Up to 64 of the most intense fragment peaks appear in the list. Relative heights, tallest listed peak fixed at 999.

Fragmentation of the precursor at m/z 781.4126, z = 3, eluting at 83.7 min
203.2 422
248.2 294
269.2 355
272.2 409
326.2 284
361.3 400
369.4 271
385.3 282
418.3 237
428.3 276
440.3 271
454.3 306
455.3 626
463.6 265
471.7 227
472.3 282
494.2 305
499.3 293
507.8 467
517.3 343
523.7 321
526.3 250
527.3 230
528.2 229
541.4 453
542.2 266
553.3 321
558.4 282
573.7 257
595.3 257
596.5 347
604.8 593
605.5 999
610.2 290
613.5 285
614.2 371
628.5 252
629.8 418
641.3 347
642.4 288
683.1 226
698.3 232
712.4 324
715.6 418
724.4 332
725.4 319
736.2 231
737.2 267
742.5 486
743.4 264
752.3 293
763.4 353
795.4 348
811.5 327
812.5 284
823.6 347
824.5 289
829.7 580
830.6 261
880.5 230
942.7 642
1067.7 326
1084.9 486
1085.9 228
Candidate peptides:
1. TGLISSVGNLAAPVEEWTVGGTAL (confidence 90%)
Elemental formula: C104H168N26O35
Bond coverage: 12 of 23
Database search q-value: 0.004
Residues whose order the peaks leave open: T1-L3, S6-G8, P13-V14, E15-T18, G21-T22, A23-L24
What each peak is:
| m/z | ion |
|---|---|
| 203.2 | y2 |
| 272.2 | b3 |
| 361.3 | y4 |
| 385.3 | b4 |
| 418.3 | y5 |
| 472.3 | b5 |
| 499.3 | y6-H2O |
| 517.3 | y6 |
| 641.3 | b14^2 |
| 715.6 | b8 |
| 829.7 | b9 |
| 830.6 | b9 isotope |
| 942.7 | b10 |
| 1084.9 | b12 |
| 1085.9 | b12 isotope |

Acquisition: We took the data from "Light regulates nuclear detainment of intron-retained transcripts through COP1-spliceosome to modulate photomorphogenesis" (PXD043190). Source species: Arabidopsis thaliana. Sample details: genotype: DCS4 overexpression (Flag tag); treatment: immunoprecipitation bait DCS4 (Flag tag). enzyme=trypsin. Run on Orbitrap Fusion, fragmented with HCD. Fragment tolerance: 0.5 m/z.